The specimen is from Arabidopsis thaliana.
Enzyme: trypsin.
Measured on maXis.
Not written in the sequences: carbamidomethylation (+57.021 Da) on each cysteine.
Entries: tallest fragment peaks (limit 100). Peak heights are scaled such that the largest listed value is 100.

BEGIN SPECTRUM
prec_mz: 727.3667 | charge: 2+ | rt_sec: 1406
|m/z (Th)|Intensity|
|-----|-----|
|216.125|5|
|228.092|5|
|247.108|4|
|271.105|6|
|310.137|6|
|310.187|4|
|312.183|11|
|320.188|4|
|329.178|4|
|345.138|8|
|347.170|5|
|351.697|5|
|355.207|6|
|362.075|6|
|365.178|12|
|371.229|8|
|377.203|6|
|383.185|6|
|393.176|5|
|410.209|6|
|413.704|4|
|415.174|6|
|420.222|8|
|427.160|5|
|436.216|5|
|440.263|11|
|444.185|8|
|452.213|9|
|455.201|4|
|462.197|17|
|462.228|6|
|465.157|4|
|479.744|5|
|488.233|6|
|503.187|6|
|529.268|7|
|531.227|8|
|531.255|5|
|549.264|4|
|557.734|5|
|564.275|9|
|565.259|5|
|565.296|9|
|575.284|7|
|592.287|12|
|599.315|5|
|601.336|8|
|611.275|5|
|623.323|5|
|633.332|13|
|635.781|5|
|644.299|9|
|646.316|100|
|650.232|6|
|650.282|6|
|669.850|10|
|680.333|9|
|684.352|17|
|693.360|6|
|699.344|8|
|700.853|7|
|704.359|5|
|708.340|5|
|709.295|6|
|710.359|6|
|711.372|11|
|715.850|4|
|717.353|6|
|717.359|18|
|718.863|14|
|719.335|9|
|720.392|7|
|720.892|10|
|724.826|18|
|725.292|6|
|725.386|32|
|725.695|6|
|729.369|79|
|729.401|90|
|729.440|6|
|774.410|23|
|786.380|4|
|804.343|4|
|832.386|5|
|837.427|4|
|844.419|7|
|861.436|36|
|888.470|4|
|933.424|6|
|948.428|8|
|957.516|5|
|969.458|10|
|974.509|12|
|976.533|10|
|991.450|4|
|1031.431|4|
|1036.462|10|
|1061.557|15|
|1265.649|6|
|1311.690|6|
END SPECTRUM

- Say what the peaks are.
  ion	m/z
y4+	420.222
y5+ +E	549.264
y6+ +P	646.316
y7+ +K	774.410
y8+ +S	861.436
y10+ +SL	1061.557
y12+ +GF	1265.649
y12++	633.332
b4+	393.176
b7+ +SLS	680.333
y5-H2O+	531.255
y8-NH3+	844.419
y9-NH3+	957.516
b5-H2O+	462.197
b6-H2O+	575.284
parent-NH3++	718.863

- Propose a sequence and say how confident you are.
  STGFSLSKPESSAR
ID confidence: near certain

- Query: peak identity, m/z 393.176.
  m/z: 393.176 | Ion: b4+ | Description: the first 4 residues (STGF), charge 1+

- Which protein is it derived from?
  187-kDa microtubule-associated protein AIR9 (AIR9, F4IIU4), residues 156 to 169; the same sequence is also encoded elsewhere (other genes: 1).

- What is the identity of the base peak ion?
  That's y6+ at m/z 646.316, in other words the last 6 residues (PESSAR), charge 1+.

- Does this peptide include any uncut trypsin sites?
  Missed sites: 0.